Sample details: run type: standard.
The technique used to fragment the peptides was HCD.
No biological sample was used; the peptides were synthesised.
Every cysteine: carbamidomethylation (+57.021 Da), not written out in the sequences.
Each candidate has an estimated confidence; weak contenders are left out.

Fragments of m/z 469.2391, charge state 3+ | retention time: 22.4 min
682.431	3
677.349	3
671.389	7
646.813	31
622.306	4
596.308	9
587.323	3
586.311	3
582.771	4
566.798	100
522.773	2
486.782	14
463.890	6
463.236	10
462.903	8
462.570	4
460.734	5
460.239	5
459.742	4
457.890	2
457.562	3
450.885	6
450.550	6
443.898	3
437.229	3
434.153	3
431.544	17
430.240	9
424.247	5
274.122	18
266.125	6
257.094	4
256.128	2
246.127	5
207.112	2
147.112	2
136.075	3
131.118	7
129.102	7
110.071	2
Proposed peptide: LCCITGSVSRPR
Probability correct: 90%
Mods: only the fixed ones
Calculated monoisotopic mass: 1404.6966 Da
Explained intensity: 61%
Backbone bonds with an ion: 4 of 11
Measured neutral mass: 1404.695 Da
Ions assigned: 430.240 -> y8++; 486.782 -> y9++; 566.798 -> y10++; 646.813 -> y11++; 431.544 -> y11+++; 274.122 -> b2; 434.153 -> b3; 246.127 -> a2; 463.236 -> precursor-H2O+++